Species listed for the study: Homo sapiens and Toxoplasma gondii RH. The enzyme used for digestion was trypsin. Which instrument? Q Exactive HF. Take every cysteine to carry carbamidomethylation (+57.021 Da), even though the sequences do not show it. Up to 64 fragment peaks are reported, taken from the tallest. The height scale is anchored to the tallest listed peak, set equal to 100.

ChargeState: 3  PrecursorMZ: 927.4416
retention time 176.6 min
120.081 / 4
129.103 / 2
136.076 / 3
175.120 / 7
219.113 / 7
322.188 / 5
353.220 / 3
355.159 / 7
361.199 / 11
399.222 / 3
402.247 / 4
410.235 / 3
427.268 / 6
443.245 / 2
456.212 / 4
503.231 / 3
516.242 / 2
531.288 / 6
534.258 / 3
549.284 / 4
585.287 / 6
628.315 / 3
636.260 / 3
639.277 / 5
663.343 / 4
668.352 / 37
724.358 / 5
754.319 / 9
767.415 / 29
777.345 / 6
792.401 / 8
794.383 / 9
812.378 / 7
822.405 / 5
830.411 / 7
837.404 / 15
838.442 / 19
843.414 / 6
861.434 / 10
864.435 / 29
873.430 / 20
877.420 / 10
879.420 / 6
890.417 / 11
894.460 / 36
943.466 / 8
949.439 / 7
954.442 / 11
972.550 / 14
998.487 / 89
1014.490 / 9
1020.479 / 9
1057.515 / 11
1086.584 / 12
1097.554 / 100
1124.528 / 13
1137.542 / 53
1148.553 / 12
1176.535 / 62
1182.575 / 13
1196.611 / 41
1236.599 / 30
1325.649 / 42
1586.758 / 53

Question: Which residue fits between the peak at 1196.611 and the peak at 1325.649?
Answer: The two peaks differ by 129.038; this matches glutamate (E), residue mass 129.043.

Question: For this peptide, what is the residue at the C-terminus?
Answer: Arginine, symbol R.

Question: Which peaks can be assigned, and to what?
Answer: 175.120 [y1], 402.247 [y3], 531.288 [y4], 668.352 [y5], 767.415 [y6], 838.442 [y7], 998.487 [y8], 1097.554 [y9], 549.284 [y9++], 1196.611 [y10], 1325.649 [y11], 663.343 [y11++], 1586.758 [y14], 837.404 [y15++], 219.113 [b2], 534.258 [b5], 516.242 [b5-H2O], 1176.535 [b12-H2O], 120.081 [F immonium]

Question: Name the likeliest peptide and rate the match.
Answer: FALSDNGTTEASGGFEVVCAVHENIR (confidence 99%)

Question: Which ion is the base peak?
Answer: m/z 1097.554, ion y9, the last 9 residues (VCAVHENIR), charge 1+.

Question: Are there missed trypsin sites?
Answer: There are none.

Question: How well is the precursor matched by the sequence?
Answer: Against the calculated m/z of 927.4363, the error is +5.7 ppm.